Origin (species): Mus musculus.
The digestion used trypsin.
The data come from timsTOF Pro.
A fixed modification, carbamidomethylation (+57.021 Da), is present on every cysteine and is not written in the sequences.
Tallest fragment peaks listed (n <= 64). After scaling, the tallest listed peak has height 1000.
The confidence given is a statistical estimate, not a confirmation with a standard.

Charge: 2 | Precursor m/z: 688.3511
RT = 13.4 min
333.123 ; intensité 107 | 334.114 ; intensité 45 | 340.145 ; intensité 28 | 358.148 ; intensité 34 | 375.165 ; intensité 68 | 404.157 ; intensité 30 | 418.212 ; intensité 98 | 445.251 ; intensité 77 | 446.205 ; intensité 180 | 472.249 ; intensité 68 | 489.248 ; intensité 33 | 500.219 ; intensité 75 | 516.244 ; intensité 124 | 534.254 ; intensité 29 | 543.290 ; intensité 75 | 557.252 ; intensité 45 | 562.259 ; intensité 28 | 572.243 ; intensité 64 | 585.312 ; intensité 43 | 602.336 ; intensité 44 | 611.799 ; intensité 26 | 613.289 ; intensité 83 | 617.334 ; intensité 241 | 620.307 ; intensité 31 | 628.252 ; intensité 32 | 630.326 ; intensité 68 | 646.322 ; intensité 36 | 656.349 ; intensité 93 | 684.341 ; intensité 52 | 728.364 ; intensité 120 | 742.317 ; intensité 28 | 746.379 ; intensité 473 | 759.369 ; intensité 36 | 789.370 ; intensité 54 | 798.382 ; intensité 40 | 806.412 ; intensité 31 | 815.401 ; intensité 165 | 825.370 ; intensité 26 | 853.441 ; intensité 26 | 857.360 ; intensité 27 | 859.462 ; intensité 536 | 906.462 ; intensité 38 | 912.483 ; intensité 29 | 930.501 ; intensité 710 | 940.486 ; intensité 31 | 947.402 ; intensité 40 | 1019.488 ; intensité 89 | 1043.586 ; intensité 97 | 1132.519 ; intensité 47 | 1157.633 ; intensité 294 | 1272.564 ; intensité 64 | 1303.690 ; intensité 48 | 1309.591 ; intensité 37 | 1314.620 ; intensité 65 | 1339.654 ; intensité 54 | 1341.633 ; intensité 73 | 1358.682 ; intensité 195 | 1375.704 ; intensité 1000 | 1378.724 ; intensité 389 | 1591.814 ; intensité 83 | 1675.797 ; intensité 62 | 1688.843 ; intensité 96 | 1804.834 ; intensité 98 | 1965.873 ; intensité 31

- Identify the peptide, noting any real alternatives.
  - AM(ox)NLALETAAAQR	0.99

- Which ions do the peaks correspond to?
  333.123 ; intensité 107 b3 | 334.114 ; intensité 45 none | 340.145 ; intensité 28 none | 358.148 ; intensité 34 none | 375.165 ; intensité 68 none | 404.157 ; intensité 30 none | 418.212 ; intensité 98 a4 | 445.251 ; intensité 77 y4 | 446.205 ; intensité 180 b4 | 472.249 ; intensité 68 none | 489.248 ; intensité 33 none | 500.219 ; intensité 75 b5-NH3 | 516.244 ; intensité 124 none | 534.254 ; intensité 29 none | 543.290 ; intensité 75 none | 557.252 ; intensité 45 none | 562.259 ; intensité 28 none | 572.243 ; intensité 64 none | 585.312 ; intensité 43 none | 602.336 ; intensité 44 a6 | 611.799 ; intensité 26 none | 613.289 ; intensité 83 none | 617.334 ; intensité 241 y6 | 620.307 ; intensité 31 none | 628.252 ; intensité 32 none | 630.326 ; intensité 68 b6 | 646.322 ; intensité 36 none | 656.349 ; intensité 93 p-CH4SO²⁺ | 684.341 ; intensité 52 none | 728.364 ; intensité 120 y7-H2O | 742.317 ; intensité 28 none | 746.379 ; intensité 473 y7 | 759.369 ; intensité 36 b7 | 789.370 ; intensité 54 none | 798.382 ; intensité 40 none | 806.412 ; intensité 31 none | 815.401 ; intensité 165 none | 825.370 ; intensité 26 none | 853.441 ; intensité 26 none | 857.360 ; intensité 27 none | 859.462 ; intensité 536 y8 | 906.462 ; intensité 38 none | 912.483 ; intensité 29 y9-H2O | 930.501 ; intensité 710 y9 | 940.486 ; intensité 31 none | 947.402 ; intensité 40 none | 1019.488 ; intensité 89 none | 1043.586 ; intensité 97 y10 | 1132.519 ; intensité 47 none | 1157.633 ; intensité 294 y11 | 1272.564 ; intensité 64 none | 1303.690 ; intensité 48 none | 1309.591 ; intensité 37 none | 1314.620 ; intensité 65 none | 1339.654 ; intensité 54 none | 1341.633 ; intensité 73 none | 1358.682 ; intensité 195 none | 1375.704 ; intensité 1000 p | 1378.724 ; intensité 389 none | 1591.814 ; intensité 83 none | 1675.797 ; intensité 62 none | 1688.843 ; intensité 96 none | 1804.834 ; intensité 98 none | 1965.873 ; intensité 31 none

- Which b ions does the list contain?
  b3, b4, b6 and b7.